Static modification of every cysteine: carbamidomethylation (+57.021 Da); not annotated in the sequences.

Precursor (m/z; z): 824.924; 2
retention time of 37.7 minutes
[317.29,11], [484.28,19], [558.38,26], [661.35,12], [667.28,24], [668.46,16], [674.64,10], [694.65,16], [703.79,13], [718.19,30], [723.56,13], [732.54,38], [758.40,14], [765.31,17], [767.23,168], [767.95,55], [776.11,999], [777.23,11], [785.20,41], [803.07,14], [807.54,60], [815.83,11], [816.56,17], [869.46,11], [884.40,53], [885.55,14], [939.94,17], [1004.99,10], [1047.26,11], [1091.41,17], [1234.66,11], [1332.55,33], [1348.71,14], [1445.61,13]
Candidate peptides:
  DVINRS[Phospho]PTQLQLGK, 98%
PTMs: phosphorylation on S6; Monoisotopic mass: 1647.8345 Da; Cleavages seen: 5 of 13; Protein match: Rho GTPase-activating protein 32 (Arhgap32, Q811P8); Protein positions: 947-960; Measured neutral mass: 1647.833 Da; Order not shown by the fragments: V2-S6, P7-Q9, L10-Q11, G13-K14
Annotated peaks: 558.38 -> y5 | 667.28 -> b6-H3PO4 | 767.23 -> y13 2+ | 776.11 -> p-H3PO4 2+ | 884.40 -> y8 | 885.55 -> y8 iso1 | 1091.41 -> b9 | 1234.66 -> b11-H3PO4 | 1332.55 -> b11 | 1445.61 -> b12

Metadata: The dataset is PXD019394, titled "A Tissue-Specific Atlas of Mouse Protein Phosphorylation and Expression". In terms of species, the sample is from Mus musculus. Proteolysis was carried out with trypsin. Spectra were acquired by CID fragmentation; the instrument was LTQ Orbitrap. Low-resolution MS/MS; allow 0.5 m/z on fragment masses.